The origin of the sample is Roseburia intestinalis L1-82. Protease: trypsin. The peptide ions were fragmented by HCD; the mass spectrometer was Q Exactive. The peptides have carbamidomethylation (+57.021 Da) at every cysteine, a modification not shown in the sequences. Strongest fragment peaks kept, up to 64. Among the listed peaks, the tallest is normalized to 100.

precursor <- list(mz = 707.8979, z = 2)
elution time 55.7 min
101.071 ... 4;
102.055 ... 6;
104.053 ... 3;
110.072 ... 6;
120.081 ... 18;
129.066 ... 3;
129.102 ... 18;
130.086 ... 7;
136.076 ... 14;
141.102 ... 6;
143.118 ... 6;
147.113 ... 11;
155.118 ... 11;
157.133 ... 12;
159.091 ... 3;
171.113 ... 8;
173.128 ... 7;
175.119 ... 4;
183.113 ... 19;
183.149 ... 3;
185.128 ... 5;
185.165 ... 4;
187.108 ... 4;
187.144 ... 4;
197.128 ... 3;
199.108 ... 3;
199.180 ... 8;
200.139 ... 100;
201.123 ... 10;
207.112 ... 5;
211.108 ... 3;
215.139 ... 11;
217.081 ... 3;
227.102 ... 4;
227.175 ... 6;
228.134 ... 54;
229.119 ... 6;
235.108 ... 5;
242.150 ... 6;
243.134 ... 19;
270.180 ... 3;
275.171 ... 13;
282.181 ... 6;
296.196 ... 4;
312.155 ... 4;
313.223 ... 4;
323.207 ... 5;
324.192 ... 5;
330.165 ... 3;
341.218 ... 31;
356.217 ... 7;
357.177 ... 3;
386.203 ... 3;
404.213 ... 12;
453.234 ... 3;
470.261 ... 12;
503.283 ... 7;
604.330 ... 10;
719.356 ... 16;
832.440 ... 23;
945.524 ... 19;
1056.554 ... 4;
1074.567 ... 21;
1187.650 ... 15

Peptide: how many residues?
The peptide has 13 residues.

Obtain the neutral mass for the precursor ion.
First m/z − 1.00728, then × 2: 1413.781 Da.

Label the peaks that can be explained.
int(GA-CO) (101.071); Imm-E (102.055); int(GA) (129.066); y1-H2O (129.102); y1-NH3 (130.086); y1 (147.113); int(LL-CO) (199.180); a2 (200.139); y2-NH3 (201.123); b2-NH3 (211.108); int(LE-CO) (215.139); int(DT) (217.081); int(LL) (227.175); b2 (228.134); int(ID) (229.119); int(LE) (243.134); y3 (275.171); int(IDT-H2O) (312.155); a3 (313.223); b3-H2O (323.207); b3-NH3 (324.192); int(IDT) (330.165); b3 (341.218); int(LLE) (356.217); int(VEGA) (357.177); y4-H2O (386.203); y4 (404.213); b4-NH3 (453.234); b4 (470.261); y5 (503.283); y6 (604.330); y7 (719.356); y8 (832.440); y9 (945.524); y10-H2O (1056.554); y10 (1074.567); y11 (1187.650)

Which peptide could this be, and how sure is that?
NLLEIIDTVEGAK, very high